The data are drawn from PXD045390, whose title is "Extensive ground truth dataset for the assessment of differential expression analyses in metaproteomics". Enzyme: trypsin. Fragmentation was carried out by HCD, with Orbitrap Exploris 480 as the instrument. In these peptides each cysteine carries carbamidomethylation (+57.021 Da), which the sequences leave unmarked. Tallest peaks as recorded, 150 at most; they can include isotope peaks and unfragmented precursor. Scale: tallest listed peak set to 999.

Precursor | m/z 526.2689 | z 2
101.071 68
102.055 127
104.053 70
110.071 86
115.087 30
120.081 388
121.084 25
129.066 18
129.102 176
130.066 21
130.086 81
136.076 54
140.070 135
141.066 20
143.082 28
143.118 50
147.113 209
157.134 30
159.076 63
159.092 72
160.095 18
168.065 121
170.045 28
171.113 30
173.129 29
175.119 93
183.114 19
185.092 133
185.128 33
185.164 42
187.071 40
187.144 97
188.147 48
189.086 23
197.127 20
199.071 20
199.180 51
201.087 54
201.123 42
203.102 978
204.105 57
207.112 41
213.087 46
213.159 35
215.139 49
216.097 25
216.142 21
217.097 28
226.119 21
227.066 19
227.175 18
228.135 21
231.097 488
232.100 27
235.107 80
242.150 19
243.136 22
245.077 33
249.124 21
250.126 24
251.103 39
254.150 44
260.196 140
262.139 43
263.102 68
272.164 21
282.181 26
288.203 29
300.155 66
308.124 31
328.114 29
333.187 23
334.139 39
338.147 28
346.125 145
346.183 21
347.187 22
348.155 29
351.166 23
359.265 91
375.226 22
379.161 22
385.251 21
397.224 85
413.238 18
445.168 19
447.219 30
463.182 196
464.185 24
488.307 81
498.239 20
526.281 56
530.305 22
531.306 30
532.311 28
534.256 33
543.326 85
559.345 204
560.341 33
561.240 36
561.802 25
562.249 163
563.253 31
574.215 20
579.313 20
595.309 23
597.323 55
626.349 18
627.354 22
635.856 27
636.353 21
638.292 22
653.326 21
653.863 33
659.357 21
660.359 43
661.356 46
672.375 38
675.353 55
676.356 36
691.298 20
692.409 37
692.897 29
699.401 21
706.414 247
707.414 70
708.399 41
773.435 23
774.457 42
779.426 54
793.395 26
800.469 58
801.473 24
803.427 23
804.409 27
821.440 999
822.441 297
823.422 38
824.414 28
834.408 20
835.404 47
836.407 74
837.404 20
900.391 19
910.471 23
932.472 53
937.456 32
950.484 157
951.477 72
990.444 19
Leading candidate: TEDFAEVIK
ID confidence: confident
Runners-up: -
Modifications: none | Chemical formula: C47H74N10O17 | Monoisotopic mass: 1050.5233 Da | Mass error: -0.1 ppm | Matched intensity: 58% | Bond coverage: 8 of 8 | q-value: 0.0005 | Precursor neutral mass: 1050.523 Da | Order taken from the database: none
Matched peaks: [(821.440, "y7"), (203.102, "a2"), (231.097, "b2"), (120.081, "F immonium"), (822.441, "y7 iso1"), (706.414, "y6"), (147.113, "y1"), (559.345, "y5"), (463.182, "int EDFA"), (129.102, "y1-H2O"), (950.484, "y8"), (346.125, "b3"), (260.196, "y2"), (102.055, "E immonium"), (359.265, "y3"), (130.086, "y1-NH3"), (488.307, "y4"), (235.107, "int DF-CO"), (707.414, "y6 iso1"), (263.102, "int DF"), (300.155, "int AEV"), (204.105, "a2 iso1"), (201.087, "int AE"), (932.472, "y8-H2O"), (213.087, "b2-H2O"), (185.164, "int VI-CO"), (334.139, "int DFA"), (213.159, "int VI"), (245.077, "int ED"), (328.114, "b3-H2O"), (348.155, "int FAE"), (232.100, "b2 iso1"), (804.409, "y7-NH3"), (121.084, "F immonium iso1"), (464.185, "int EDFA iso1"), (803.427, "y7-H2O"), (227.066, "int ED-H2O"), (413.238, "int AEVI")]